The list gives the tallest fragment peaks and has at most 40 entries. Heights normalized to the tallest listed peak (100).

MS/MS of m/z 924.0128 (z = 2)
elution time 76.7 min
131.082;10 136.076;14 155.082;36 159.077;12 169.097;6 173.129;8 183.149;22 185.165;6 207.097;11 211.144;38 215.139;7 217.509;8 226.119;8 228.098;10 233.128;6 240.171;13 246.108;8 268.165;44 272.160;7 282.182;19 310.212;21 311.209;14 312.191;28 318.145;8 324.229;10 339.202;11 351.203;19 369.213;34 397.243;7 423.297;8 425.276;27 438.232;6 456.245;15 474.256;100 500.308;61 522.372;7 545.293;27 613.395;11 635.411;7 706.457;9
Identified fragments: {"136.076": "imm. Y", "185.165": "a2", "207.097": "y2", "226.119": "internal APG", "268.165": "internal VAP", "272.160": "internal GLT", "310.212": "b3", "324.229": "internal LPL", "339.202": "internal APGL", "369.213": "internal PGLT", "397.243": "internal PLVS", "423.297": "b4", "456.245": "y5-H2O", "474.256": "y5", "545.293": "y6"}
Match: VLPLVSSYSSLGVAPGLTS 90%
Modified residues: none; Formula: C84H139N19O27; Precursor mass error: +1.2 ppm; Matched intensity: 45%; Protein: Uncharacterized protein (HERILL_LOCUS3990, A0A7R8UHR6); Protein's organism: Hermetia illucens; Neutral mass: 1846.011 Da

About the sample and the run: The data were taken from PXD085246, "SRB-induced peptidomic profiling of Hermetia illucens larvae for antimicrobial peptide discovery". The sample is from Hermetia illucens. The peptides were not produced by a protease digestion step. Acquisition: HCD on Q Exactive HF-X.